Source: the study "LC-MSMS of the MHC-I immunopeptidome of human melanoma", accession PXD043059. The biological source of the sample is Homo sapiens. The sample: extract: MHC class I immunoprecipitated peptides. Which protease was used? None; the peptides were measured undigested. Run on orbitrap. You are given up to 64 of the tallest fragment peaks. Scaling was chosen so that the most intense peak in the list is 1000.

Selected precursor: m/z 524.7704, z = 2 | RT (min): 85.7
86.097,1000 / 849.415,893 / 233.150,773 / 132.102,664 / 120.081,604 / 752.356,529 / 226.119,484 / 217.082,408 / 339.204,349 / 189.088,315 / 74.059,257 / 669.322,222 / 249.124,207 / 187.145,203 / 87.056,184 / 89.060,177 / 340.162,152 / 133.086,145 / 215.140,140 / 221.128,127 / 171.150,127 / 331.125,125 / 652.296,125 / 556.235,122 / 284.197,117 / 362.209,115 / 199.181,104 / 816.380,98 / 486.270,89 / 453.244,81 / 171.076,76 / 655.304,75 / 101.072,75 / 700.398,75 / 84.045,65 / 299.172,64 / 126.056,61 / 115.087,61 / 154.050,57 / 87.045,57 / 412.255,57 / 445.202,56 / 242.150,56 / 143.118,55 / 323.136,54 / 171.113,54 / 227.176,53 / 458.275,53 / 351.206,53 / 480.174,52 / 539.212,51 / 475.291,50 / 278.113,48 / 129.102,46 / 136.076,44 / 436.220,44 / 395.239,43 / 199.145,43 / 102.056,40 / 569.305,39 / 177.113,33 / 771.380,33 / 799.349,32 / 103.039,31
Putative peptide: SENPQLFTI
Conf.: 99%
Monoisotopic mass: 1047.5237 Da; Explained intensity: 65%; Backbone bonds with an ion: 6 of 8; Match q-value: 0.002; Source protein: DnaJ homolog subfamily C member 13 (DNAJC13, O75165); Protein's organism: Homo sapiens
Interpreted peaks: immonium T (74.059), immonium E-H2O (84.045), immonium L/I (86.097), immonium N (87.056), immonium Q (101.072), immonium E (102.056), immonium F (120.081), y1 (132.102), a2 (189.088), y2-H2O (215.140), b2 (217.082), FT-CO internal (221.128), PQ internal (226.119), y2 (233.150), QL internal (242.150), FT internal (249.124), b3 (331.125), PQL internal (339.204), NPQ internal (340.162), y3-H2O (362.209), NPQL internal (453.244), y4-H2O (475.291), PQLF internal (486.270), b5-NH3 (539.212), b5 (556.235), b6-NH3 (652.296), b6 (669.322), y6-H2O (700.398)